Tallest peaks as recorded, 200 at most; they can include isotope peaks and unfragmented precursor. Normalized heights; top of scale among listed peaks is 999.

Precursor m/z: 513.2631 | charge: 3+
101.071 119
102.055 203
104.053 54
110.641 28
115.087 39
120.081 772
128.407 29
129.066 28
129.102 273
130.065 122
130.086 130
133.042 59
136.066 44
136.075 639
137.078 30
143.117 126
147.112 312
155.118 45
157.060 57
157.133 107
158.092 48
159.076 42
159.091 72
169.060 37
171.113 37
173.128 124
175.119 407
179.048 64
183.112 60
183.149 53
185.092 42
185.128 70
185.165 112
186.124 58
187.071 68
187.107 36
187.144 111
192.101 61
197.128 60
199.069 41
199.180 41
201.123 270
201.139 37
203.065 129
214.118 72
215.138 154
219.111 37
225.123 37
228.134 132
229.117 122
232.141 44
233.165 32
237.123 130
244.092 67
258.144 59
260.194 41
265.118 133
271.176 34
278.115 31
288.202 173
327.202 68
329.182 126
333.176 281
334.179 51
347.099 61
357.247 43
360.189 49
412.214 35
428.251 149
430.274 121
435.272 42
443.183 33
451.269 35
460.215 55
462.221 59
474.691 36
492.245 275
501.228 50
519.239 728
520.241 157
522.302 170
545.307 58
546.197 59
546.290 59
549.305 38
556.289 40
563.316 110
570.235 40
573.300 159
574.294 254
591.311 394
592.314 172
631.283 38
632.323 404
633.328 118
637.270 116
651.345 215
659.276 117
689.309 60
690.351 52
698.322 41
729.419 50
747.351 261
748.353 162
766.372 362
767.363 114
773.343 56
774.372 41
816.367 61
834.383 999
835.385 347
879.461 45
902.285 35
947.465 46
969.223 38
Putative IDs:
1. YTLNVLSDLGEGEK (prob. 99%)
Modified residues: none
Monoisotopic mass: 1536.7672 Da
Explained intensity: 61%
Residues whose order the peaks leave open: Y1-T2, L3-N4, G12-E13
Ions assigned:
147.112  y1
333.176  y3
462.221  y4
519.239  y5
632.323  y6
747.351  y7
834.383  y8
947.465  y9
265.118  b2
492.245  b4
591.311  b5
129.102  y1-H2O
130.086  y1-NH3
258.144  y2-H2O
501.228  y5-H2O
816.367  y8-H2O
360.189  b3-H2O
573.300  b5-H2O
237.123  a2
563.316  a5
143.117  LG-CO internal
159.076  GE-CO internal
169.060  GE-H2O internal
171.113  LG internal
173.128  LS-CO internal
183.112  LS-H2O internal
186.124  NV-CO internal
187.071  GE internal
187.144  TL-CO internal
197.128  TL-H2O internal
201.123  LS internal
203.065  SD internal
214.118  NV internal
215.138  TL internal
228.134  LN internal
229.117  DL internal
244.092  GEG internal
327.202  LNV internal
329.182  TLN internal
428.251  TLNV internal
102.055  E immonium
136.075  Y immonium
137.078  Y immonium iso1
334.179  y3 iso1
520.241  y5 iso1
592.314  b5 iso1
633.328  y6 iso1
748.353  y7 iso1
835.385  y8 iso1

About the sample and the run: Sample species: Homo sapiens. Enzymatic digestion was performed using trypsin. How were the ions fragmented? By HCD.